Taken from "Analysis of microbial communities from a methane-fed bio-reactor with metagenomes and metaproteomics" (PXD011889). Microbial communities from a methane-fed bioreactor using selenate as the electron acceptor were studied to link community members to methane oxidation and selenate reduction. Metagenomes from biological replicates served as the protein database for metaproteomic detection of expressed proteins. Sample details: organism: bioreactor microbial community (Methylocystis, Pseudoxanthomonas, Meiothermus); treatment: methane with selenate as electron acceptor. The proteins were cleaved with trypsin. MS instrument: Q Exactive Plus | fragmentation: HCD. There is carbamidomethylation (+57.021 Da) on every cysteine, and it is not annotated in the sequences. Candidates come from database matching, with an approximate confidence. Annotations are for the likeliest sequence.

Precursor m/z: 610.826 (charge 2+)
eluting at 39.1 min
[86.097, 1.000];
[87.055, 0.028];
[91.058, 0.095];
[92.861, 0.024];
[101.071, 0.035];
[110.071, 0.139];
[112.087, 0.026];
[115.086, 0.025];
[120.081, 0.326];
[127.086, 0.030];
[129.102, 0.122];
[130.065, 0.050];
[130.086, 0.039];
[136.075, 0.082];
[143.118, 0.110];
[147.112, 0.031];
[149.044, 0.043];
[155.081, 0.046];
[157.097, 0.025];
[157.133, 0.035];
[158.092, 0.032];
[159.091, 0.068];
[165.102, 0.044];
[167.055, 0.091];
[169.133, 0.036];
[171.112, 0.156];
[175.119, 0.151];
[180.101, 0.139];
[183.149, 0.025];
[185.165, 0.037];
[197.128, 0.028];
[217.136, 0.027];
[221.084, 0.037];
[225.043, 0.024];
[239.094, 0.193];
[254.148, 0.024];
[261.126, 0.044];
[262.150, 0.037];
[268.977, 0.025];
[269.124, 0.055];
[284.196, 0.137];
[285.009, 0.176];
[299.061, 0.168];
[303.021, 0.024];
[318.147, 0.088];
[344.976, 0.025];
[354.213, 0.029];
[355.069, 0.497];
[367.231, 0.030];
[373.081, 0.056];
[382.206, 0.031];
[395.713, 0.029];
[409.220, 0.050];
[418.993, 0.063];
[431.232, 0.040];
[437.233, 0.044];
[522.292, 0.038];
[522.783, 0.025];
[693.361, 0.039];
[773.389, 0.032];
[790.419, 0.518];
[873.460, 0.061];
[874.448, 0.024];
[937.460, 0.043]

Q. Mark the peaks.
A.
175.119,y1 +R
262.150,y2 +S
409.220,y3 +F
693.361,y6 +GNI
790.419,y7 +P
395.713,y7++
937.460,y8 +M[Oxidation]
171.112,b2 +IG
284.196,b3 +I
431.232,b4 +M[Oxidation]
158.092,y1-NH3
773.389,y7-NH3
873.460,y8-CH4SO
367.231,b4-CH4SO
143.118,a2
127.086,internal PG-CO
155.081,internal PG
261.126,internal IM[Oxidation]
269.124,internal PGN
318.147,internal GIM[Oxidation]
382.206,internal PGNI
86.097,Imm-L/I
87.055,Imm-N
112.087,Imm-R-NH3
120.081,Imm-F

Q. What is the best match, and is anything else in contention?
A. IGIM[Oxidation]PGNIFSR
P(correct): 99%